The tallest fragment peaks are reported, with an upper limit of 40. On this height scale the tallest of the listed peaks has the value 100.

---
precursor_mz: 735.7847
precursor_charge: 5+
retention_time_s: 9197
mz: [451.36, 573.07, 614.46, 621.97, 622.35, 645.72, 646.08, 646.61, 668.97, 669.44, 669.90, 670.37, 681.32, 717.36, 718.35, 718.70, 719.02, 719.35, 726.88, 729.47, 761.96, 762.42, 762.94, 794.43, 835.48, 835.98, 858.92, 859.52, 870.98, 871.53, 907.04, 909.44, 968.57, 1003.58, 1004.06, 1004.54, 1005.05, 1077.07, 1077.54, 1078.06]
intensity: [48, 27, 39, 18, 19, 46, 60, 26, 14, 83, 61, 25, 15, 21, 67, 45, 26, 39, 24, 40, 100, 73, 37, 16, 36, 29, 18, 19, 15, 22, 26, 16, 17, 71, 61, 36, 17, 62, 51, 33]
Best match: (itraq8)-FSK(itraq8)EEIDQMFAAFPPDVTGNLDYK(itraq8) [0.90]
PTMs: an iTRAQ 8-plex tag on the N-terminus, an iTRAQ 8-plex tag on K3 and an iTRAQ 8-plex tag on K24; Calculated mass: 3673.9106 Da; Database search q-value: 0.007; Precursor neutral mass: 3673.887 Da; Order taken from the database: F1-M9, F10-A11, P14-L21
Peak labels: y11++ (761.96) | b12++ (1003.58) | b13++ (1077.07) | y1 (451.36) | y3 (729.47) | y2 (614.46) | y12++ (835.48) | b9++ (858.92) | y13++ (870.98)

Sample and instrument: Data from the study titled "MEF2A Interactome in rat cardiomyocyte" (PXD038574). The sample under study is from Rattus norvegicus. Recorded for this sample: strain: Sprague Dawley; material: primary neonatal cardiomyocytes; treatment: anti-Flag immunoprecipitation; medium: DMEM/F12 with 10% fetal bovine serum; mixed conditions: 3 Flag-MEF2A transfected and 3 non-transfected control IPs. Protein cleavage by trypsin. Instrument = Orbitrap Fusion; fragmentation = CID. Fragments were measured at unit resolution, so match them within 0.5 m/z.